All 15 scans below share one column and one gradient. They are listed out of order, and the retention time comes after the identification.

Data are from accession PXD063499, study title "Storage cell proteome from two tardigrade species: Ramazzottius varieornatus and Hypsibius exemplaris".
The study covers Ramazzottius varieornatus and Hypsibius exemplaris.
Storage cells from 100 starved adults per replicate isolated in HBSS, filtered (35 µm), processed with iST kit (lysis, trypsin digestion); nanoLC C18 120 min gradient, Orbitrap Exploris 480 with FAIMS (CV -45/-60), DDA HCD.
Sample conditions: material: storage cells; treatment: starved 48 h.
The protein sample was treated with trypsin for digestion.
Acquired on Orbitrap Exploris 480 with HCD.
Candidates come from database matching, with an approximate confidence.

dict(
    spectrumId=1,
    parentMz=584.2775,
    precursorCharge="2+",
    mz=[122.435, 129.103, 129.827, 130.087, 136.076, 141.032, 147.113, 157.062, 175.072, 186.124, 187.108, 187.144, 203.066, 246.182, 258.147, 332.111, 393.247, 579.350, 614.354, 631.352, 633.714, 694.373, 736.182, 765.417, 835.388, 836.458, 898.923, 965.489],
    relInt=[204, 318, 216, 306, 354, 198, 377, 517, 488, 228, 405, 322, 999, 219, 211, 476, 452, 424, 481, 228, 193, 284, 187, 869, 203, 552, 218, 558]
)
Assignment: SDEAADSVFVK, probability 90%
Explained peaks: y1-H2O = 129.103, y1-NH3 = 130.087, y1 = 147.113, a2 = 175.072, int SV = 187.108, b2 = 203.066, y2 = 246.182, b3 = 332.111, y3 = 393.247, y5 = 579.350, y6 = 694.373, y7 = 765.417, y8 = 836.458, y9 = 965.489
RT (min): 56.5

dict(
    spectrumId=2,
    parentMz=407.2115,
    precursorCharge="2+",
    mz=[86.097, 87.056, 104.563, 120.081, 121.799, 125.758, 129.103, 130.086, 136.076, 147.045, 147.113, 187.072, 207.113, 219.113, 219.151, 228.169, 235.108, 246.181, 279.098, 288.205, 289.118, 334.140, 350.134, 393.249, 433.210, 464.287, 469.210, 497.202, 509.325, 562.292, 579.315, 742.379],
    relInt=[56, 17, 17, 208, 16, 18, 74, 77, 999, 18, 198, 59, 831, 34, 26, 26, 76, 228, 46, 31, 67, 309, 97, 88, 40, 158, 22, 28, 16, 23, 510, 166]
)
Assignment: AYDAFVK, probability 99%
Explained peaks: imm(F) = 120.081, y1-H2O = 129.103, y1-NH3 = 130.086, imm(Y) = 136.076, y1 = 147.113, int DA = 187.072, a2 = 207.113, int AF = 219.113, y2-H2O = 228.169, b2 = 235.108, y2 = 246.181, int YD = 279.098, int DAF = 334.140, b3 = 350.134, y3 = 393.249, int DAFV = 433.210, y4 = 464.287, int YDAF = 497.202, y5-NH3 = 562.292, y5 = 579.315, y6 = 742.379
RT (min): 50.0

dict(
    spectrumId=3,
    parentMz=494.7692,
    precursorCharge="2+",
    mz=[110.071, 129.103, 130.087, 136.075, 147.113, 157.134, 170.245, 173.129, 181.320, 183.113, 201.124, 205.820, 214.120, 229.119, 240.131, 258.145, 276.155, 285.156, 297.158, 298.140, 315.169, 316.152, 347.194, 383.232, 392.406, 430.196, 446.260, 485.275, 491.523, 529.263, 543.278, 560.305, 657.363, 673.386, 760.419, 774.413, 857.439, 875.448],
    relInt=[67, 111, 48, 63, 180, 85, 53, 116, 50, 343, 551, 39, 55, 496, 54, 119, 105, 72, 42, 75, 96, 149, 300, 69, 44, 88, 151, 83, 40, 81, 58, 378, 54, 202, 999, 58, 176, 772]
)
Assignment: LDSLNVAEK, probability 99%
Explained peaks: y1-H2O = 129.103, y1-NH3 = 130.087, y1 = 147.113, a2 = 201.124, int NV = 214.120, b2 = 229.119, y2-H2O = 258.145, y2 = 276.155, int NVA = 285.156, int SLN-H2O = 297.158, b3-H2O = 298.140, int SLN = 315.169, b3 = 316.152, y3 = 347.194, int DSLN = 430.196, y4 = 446.260, b5 = 543.278, y5 = 560.305, y6 = 673.386, y7 = 760.419, y8-H2O = 857.439, y8 = 875.448
RT (min): 46.6

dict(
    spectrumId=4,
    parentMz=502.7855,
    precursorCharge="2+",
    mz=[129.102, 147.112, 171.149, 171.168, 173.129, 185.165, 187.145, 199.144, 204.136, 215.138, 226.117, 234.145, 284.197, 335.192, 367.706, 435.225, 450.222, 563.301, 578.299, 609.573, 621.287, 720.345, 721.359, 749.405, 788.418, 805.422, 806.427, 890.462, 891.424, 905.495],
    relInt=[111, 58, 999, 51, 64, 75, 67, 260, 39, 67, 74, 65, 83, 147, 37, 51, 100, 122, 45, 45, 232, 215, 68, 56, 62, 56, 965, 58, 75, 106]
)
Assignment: VVGSVIDTSK, probability 99%
Explained peaks: y1-H2O = 129.102, y1 = 147.112, a2 = 171.149, b2 = 199.144, y2 = 234.145, y3 = 335.192, y4 = 450.222, y5 = 563.301, y7 = 749.405, y8-H2O = 788.418, y8 = 806.427, y9 = 905.495
RT (min): 41.4

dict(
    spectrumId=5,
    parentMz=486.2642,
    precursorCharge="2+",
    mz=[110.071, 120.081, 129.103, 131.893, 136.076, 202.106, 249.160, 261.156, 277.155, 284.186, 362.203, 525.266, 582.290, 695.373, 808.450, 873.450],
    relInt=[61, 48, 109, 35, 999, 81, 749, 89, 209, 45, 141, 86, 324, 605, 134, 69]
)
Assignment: YLLGYTNK, probability 99%
Explained peaks: y1-H2O = 129.103, imm(Y) = 136.076, a2 = 249.160, y2 = 261.156, b2 = 277.155, y3 = 362.203, y4 = 525.266, y5 = 582.290, y6 = 695.373, y7 = 808.450
RT (min): 58.8

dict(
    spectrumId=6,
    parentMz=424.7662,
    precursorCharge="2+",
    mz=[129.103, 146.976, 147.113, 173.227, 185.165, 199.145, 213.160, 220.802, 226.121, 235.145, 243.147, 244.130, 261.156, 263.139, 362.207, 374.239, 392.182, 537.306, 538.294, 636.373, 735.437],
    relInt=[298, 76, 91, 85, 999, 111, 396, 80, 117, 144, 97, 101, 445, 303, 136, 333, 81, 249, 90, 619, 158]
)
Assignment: IVVYINK, probability 99%
Explained peaks: y1-H2O = 129.103, y1 = 147.113, a2 = 185.165, int VV = 199.145, b2 = 213.160, int VY-CO = 235.145, y2-H2O = 243.147, y2-NH3 = 244.130, y2 = 261.156, int VY = 263.139, int VVY = 362.207, y3 = 374.239, y4 = 537.306, y5 = 636.373, y6 = 735.437
RT (min): 51.3

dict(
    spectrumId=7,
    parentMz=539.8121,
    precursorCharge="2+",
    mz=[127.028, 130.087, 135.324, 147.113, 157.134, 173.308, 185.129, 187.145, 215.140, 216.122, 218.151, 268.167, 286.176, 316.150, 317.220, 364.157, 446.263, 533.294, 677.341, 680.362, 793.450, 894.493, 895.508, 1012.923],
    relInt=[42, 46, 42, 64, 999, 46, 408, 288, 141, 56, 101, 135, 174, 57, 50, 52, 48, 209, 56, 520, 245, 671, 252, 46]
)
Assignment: AITLFSEVAK, probability 99%
Explained peaks: y1-NH3 = 130.087, y1 = 147.113, a2 = 157.134, b2 = 185.129, int IT-CO = 187.145, int IT = 215.140, y2 = 218.151, b3-H2O = 268.167, b3 = 286.176, int SEV = 316.150, y3 = 317.220, y4 = 446.263, y5 = 533.294, y6 = 680.362, y7 = 793.450, y8 = 894.493
RT (min): 82.1

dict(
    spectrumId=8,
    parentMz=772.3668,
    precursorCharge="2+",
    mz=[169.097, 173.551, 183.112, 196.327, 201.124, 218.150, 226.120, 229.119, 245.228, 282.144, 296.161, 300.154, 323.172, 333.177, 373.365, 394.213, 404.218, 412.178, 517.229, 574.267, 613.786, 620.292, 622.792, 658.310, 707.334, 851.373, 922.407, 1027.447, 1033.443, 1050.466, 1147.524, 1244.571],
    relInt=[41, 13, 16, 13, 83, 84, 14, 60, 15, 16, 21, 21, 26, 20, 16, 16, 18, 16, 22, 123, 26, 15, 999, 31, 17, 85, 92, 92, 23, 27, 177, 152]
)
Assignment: EVAPPQAGSSSEADAK, probability 99%
Explained peaks: int AP = 169.097, a2 = 201.124, y2 = 218.150, int PQ = 226.120, b2 = 229.119, b3-H2O = 282.144, b3 = 300.154, int PPQ = 323.172, y3 = 333.177, y4 = 404.218, y11-NH3++ = 517.229, y12++ = 574.267, y13-H2O++ = 613.786, y6 = 620.292, y13++ = 622.792, y14++ = 658.310, y7 = 707.334, y9 = 851.373, y10 = 922.407, y11-NH3 = 1033.443, y11 = 1050.466, y12 = 1147.524, y13 = 1244.571
RT (min): 32.8

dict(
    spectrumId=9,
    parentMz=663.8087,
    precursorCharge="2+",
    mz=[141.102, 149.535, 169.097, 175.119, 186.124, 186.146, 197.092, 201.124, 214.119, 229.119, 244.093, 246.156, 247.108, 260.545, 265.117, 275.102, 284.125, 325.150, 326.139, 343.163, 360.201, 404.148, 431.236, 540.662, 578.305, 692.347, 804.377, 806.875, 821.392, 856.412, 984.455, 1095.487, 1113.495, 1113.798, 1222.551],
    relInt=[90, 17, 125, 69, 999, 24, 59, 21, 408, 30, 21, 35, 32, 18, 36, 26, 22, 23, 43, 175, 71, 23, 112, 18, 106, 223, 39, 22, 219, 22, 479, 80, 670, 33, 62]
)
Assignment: NVEYENFANAR, probability 99%
Explained peaks: y1 = 175.119, a2 = 186.124, b2-NH3 = 197.092, int VE-CO = 201.124, b2 = 214.119, int VE = 229.119, int EN = 244.093, y2 = 246.156, b3-H2O = 325.150, b3-NH3 = 326.139, b3 = 343.163, y3 = 360.201, y4 = 431.236, y5 = 578.305, y6 = 692.347, y7 = 821.392, y8 = 984.455, y9-H2O = 1095.487, y9 = 1113.495
RT (min): 59.4

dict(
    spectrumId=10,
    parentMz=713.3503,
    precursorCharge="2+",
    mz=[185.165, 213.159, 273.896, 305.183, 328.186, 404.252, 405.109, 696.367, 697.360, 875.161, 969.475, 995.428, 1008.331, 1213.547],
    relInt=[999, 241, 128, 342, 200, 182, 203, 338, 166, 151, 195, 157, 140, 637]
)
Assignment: LVDEC[Carbamidomethyl]IYEVTGK, probability 99%
Explained peaks: a2 = 185.165, b2 = 213.159, y3 = 305.183, b3 = 328.186, y4 = 404.252, int DEC[Carbamidomethyl] = 405.109, y6 = 696.367, y8 = 969.475, y10 = 1213.547
RT (min): 74.9

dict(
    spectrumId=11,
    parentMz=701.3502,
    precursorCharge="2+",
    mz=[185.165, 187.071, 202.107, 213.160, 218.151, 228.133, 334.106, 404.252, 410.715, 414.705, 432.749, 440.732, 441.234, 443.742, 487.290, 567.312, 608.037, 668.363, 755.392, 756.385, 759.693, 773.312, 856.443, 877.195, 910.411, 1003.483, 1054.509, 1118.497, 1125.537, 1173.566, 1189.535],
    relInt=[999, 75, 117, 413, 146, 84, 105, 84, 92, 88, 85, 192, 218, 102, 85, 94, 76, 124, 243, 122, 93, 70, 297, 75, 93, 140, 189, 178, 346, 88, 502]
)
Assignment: LVADM[Oxidation]TSTYSVAK, probability 99%
Explained peaks: a2 = 185.165, int AD = 187.071, b2 = 213.160, y2 = 218.151, int ADM[Oxidation] = 334.106, y4 = 404.252, y5 = 567.312, y6 = 668.363, y7 = 755.392, y8 = 856.443, y9 = 1003.483, y10-CH4SO = 1054.509, y10 = 1118.497, y11-CH4SO = 1125.537, y11 = 1189.535
RT (min): 49.9

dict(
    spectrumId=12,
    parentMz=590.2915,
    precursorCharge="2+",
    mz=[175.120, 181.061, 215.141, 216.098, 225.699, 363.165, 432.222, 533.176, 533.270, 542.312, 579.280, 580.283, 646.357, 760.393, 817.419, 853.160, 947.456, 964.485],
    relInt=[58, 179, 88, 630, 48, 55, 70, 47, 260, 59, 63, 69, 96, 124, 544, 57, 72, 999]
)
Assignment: SQFGNITQER, probability 99%
Explained peaks: y1 = 175.120, int IT = 215.141, b2 = 216.098, b3 = 363.165, y3 = 432.222, y4 = 533.270, y5 = 646.357, y6 = 760.393, y7 = 817.419, y8-NH3 = 947.456, y8 = 964.485
RT (min): 49.2

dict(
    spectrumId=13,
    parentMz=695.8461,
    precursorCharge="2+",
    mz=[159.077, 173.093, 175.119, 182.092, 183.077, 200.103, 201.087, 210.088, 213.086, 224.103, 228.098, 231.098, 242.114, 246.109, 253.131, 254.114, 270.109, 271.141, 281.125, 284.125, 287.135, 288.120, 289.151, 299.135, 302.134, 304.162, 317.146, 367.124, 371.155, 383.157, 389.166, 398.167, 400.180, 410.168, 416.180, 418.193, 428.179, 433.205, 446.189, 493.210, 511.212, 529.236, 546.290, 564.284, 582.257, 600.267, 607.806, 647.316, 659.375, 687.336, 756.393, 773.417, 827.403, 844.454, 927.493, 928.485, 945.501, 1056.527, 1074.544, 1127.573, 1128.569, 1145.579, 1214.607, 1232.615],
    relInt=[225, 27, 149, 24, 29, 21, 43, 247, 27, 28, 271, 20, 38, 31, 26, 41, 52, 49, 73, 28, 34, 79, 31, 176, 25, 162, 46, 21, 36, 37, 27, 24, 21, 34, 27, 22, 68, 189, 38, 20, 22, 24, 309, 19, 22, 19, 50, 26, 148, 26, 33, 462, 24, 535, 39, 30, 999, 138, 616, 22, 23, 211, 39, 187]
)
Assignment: GTSAETANILEER, probability 99%
Explained peaks: b2 = 159.077, int TA = 173.093, y1 = 175.119, int AE-H2O = 183.077, int AE = 201.087, int ET-H2O = 213.086, b3-H2O = 228.098, int ET = 231.098, b3 = 246.109, int SAE-H2O = 270.109, int AET-H2O = 284.125, y2-NH3 = 287.135, int SAE = 288.120, a4 = 289.151, b4-H2O = 299.135, int AET = 302.134, y2 = 304.162, b4 = 317.146, int TSAE = 389.166, y3-NH3 = 416.180, a5 = 418.193, b5-H2O = 428.179, y3 = 433.205, b5 = 446.189, y4 = 546.290, y10-H2O++ = 564.284, b7-H2O = 600.267, y11-H2O++ = 607.806, y5 = 659.375, parent-NH3++ = 687.336, y6-NH3 = 756.393, y6 = 773.417, y7 = 844.454, y8-H2O = 927.493, y8 = 945.501, y9-H2O = 1056.527, y9 = 1074.544, y10-H2O = 1127.573, y10-H2O isotope = 1128.569, y10 = 1145.579, y11-H2O = 1214.607, y11 = 1232.615
RT (min): 58.7

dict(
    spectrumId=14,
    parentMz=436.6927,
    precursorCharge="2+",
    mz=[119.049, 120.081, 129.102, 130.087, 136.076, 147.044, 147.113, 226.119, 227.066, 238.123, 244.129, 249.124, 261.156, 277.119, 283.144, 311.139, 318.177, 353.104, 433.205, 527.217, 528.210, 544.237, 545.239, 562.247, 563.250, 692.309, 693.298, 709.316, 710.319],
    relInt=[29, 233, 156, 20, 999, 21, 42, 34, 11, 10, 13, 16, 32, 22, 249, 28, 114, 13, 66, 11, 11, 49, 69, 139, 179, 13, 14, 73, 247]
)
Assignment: YFEDGNK, probability 99%
Explained peaks: imm(F) = 120.081, y1-H2O = 129.102, y1-NH3 = 130.087, imm(Y) = 136.076, y1 = 147.113, y2-NH3 = 244.129, int FE-CO = 249.124, y2 = 261.156, int FE = 277.119, a2 = 283.144, b2 = 311.139, y3 = 318.177, y4 = 433.205, y5-H2O = 544.237, y5 = 562.247, y6 = 709.316
RT (min): 30.0

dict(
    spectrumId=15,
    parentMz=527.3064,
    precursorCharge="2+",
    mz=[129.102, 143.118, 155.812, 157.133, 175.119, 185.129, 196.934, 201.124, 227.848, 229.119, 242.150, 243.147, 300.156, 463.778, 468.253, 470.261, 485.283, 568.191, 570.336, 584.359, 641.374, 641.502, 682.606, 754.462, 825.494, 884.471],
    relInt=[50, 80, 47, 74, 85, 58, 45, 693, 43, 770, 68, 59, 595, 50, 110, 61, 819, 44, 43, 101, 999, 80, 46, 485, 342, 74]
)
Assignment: DLALGVPAAAR, probability 99%
Explained peaks: int LA-CO = 157.133, y1 = 175.119, int LA = 185.129, a2 = 201.124, b2 = 229.119, int ALG = 242.150, y5++ = 243.147, b3 = 300.156, y5-NH3 = 468.253, b5 = 470.261, y5 = 485.283, y6 = 584.359, y7 = 641.374, y8 = 754.462, y9 = 825.494
RT (min): 73.6